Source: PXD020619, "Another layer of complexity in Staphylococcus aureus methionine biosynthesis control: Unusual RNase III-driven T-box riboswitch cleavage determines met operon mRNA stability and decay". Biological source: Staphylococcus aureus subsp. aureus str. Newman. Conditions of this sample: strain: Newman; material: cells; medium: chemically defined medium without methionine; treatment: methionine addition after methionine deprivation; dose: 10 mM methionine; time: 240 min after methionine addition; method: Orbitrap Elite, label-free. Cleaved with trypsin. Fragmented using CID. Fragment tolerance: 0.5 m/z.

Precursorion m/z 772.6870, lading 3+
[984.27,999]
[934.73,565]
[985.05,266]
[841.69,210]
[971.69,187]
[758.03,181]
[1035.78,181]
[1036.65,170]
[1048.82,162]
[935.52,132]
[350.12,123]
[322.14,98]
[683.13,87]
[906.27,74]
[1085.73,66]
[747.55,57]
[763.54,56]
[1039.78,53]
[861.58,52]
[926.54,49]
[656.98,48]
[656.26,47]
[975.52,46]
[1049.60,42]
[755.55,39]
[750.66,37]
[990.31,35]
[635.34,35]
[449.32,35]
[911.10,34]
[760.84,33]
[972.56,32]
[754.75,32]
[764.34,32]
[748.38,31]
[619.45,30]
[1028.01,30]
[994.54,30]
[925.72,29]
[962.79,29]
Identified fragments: y(12)++ (747.55), y(14)++ (841.69), y(15)++ (906.27), y(16)++ (934.73), y(17)++ (984.27), y(18)++ (1048.82), b(2) (350.12), b(3) (449.32), b(5) (635.34), b(16)++ (971.69), b(17)++ (1035.78), b(18)++ (1085.73), a(2) (322.14), y(11)++ or b(11)++ (683.13)
Best match: (cam)-YEVGEGMEKREENFADEVK (75%); else YE(cam)VGEGMEKREENFADEVK (10%)
Protein match: Elongation factor Ts (tsf, A6QGF7)
Measured neutral mass: 2315.039 Da